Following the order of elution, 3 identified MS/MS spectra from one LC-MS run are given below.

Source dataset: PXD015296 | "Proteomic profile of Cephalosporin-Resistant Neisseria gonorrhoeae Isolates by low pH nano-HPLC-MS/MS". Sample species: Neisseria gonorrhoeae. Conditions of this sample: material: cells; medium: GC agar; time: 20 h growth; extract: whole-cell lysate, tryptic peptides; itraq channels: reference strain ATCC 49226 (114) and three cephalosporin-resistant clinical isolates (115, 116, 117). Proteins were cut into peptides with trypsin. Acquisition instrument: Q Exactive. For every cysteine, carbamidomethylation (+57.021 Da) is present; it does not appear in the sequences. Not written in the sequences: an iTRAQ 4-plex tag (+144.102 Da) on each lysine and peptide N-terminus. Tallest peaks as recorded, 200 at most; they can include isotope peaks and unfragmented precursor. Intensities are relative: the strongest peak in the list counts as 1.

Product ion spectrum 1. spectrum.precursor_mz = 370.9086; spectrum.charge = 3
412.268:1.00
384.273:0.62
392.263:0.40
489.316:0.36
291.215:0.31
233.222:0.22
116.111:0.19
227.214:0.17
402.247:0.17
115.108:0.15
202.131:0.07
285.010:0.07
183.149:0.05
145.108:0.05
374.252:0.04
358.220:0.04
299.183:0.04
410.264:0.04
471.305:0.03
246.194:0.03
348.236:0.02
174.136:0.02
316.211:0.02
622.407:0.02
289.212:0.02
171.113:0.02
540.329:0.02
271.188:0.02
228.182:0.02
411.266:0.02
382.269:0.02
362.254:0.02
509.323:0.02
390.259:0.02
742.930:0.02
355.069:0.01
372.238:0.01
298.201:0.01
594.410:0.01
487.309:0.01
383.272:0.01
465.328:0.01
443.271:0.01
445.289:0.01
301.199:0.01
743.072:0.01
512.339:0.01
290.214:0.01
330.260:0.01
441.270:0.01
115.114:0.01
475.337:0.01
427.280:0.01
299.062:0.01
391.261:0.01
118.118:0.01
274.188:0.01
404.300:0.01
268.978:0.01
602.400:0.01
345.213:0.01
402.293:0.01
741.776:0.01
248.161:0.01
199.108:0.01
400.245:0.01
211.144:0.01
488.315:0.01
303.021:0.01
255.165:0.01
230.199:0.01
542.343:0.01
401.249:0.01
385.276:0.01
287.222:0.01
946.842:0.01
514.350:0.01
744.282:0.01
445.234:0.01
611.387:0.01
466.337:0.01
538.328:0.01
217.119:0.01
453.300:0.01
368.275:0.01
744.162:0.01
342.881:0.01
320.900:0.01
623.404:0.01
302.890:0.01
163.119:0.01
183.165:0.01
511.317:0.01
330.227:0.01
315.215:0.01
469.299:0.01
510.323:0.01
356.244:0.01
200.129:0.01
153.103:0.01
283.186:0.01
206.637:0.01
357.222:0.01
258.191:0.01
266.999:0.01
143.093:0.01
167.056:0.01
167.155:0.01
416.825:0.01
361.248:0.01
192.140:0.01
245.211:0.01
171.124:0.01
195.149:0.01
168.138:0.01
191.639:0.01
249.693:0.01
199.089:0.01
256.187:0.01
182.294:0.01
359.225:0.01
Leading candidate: GPIPLPTK (0.99)
Molecular formula: C47[13C]6H91N11[15N]2O12
Theoretical neutral mass: 1109.7052 Da
Neutral mass: 1109.704 Da
Residues whose order the peaks leave open: none
What each peak is:
mz,ion
291.22,y1
392.26,y2
489.32,y3
602.40,y4
202.13,b1
299.18,b2
412.27,b3
509.32,b4
622.41,b5
274.19,y1-NH3
374.25,y2-H2O
471.31,y3-H2O
174.14,a1
271.19,a2
384.27,a3
594.41,a5
171.11,int. PT-CO
183.15,int. PI-CO
199.11,int. PT
211.14,int. PI
145.11,whole tag
115.11,reporter
115.11,reporter
116.11,reporter
385.28,a3 iso1
510.32,b4 iso1
623.40,b5 iso1

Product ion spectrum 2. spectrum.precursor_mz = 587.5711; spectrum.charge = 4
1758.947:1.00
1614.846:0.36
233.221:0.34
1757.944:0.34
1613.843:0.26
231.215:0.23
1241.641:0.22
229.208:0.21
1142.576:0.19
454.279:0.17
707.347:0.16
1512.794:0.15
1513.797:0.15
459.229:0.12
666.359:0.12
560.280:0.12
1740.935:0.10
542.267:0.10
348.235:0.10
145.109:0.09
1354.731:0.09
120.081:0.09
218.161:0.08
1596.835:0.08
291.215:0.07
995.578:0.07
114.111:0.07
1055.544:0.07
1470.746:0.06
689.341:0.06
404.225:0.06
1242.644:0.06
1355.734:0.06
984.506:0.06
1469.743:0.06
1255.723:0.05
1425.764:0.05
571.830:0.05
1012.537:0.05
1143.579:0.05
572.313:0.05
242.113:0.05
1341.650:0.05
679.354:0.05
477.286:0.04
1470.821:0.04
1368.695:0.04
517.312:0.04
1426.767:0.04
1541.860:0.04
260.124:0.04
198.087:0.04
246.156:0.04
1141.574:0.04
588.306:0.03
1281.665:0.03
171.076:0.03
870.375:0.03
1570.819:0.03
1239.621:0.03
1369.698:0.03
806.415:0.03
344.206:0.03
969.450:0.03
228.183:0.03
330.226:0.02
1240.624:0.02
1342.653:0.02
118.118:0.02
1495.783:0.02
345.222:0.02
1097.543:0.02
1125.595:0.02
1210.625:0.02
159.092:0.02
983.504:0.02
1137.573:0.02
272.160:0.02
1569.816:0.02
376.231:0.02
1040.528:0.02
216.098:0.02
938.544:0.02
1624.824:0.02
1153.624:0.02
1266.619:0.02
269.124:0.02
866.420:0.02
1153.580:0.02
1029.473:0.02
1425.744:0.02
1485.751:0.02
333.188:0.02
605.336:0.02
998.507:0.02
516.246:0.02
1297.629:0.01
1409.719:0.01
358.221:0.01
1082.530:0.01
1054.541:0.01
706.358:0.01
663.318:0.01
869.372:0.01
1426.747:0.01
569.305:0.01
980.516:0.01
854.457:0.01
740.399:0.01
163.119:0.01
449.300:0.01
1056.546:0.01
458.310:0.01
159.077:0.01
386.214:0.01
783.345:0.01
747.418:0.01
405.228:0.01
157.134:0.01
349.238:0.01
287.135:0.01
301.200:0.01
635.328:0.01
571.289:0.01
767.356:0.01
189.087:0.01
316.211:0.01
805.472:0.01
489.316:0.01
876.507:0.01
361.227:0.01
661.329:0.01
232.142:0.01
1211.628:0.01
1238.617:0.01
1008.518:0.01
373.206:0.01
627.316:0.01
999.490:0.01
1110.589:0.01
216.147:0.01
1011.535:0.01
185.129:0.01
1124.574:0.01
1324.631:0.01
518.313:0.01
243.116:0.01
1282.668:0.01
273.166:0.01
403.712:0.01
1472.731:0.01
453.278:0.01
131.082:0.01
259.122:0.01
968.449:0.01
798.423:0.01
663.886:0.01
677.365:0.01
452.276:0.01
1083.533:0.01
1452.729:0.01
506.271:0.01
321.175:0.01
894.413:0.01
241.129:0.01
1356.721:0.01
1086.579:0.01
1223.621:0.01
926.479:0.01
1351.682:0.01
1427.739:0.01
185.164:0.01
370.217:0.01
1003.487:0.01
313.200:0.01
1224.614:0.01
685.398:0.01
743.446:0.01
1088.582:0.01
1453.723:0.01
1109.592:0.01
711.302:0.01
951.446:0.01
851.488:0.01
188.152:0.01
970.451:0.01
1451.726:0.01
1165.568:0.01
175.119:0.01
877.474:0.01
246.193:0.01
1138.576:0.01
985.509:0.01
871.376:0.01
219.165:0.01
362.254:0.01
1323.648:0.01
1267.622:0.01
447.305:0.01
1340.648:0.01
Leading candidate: AGADTFVAGSAIFGKPDYK (0.99)
Molecular formula: C100[13C]9H167N24[15N]3O30
Theoretical neutral mass: 2346.2585 Da
Neutral mass: 2346.255 Da
Residues whose order the peaks leave open: G2-A3, G9-S10
What each peak is:
mz,ion
291.22,y1
454.28,y2
569.31,y3
666.36,y4
995.58,y6
571.83,y7^2
1255.72,y8
663.89,y9^2
1470.82,y11
1541.86,y12
216.15,b1
344.21,b3
459.23,b4
560.28,b5
707.35,b6
806.42,b7
1409.72,b14
542.27,b5-H2O
689.34,b6-H2O
188.15,a1
316.21,a3
679.35,a6
120.08,F immonium
145.11,whole tag
114.11,reporter

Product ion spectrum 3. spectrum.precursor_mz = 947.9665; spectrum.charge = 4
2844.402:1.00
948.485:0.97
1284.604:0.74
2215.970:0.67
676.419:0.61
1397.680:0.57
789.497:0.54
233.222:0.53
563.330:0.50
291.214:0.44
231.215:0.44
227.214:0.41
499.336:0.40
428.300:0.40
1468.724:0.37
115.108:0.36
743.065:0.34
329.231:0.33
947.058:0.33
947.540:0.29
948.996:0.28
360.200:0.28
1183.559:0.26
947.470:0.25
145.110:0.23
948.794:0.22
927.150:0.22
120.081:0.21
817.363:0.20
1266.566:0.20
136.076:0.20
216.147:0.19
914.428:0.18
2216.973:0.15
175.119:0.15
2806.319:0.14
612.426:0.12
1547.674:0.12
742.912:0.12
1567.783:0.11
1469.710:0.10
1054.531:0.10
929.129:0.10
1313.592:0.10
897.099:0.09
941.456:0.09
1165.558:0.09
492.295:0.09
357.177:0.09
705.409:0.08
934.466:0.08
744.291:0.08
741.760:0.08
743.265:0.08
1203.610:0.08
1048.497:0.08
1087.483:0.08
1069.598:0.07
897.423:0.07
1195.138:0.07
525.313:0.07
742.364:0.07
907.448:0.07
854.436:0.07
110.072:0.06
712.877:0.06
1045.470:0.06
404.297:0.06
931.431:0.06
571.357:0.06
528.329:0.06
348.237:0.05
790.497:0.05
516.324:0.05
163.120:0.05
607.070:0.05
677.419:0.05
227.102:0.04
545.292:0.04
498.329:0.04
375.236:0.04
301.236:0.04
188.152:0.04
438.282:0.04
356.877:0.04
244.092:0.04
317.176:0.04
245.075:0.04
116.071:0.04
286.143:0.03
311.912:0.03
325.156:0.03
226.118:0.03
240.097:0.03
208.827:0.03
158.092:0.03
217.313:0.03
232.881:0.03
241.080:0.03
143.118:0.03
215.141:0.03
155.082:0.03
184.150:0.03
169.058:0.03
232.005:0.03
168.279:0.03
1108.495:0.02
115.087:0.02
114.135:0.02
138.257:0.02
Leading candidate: LAYAIILENISDISEGDTAANPGRDLDNMPDQGR (0.90)
Molecular formula: C157[13C]3H258N45[15N]O58S
Theoretical neutral mass: 3787.8445 Da
Neutral mass: 3787.837 Da
Residues whose order the peaks leave open: L1-A2, L7-I13, S14-D17, T18-D25, L26-D27, N28-D31, Q32-G33
What each peak is:
mz,ion
175.12,y1
360.20,y3
817.36,y7
1045.47,y9
914.43,y17^2
2215.97,y21
1108.50,y21^2
329.23,b2
492.30,b3
563.33,b4
676.42,b5
789.50,b6
158.09,y1-NH3
1313.59,y25-H2O^2
301.24,a2
357.18,int. LEN
136.08,Y immonium
145.11,whole tag
115.11,reporter
677.42,b5 iso1
790.50,b6 iso1
2216.97,y21 iso1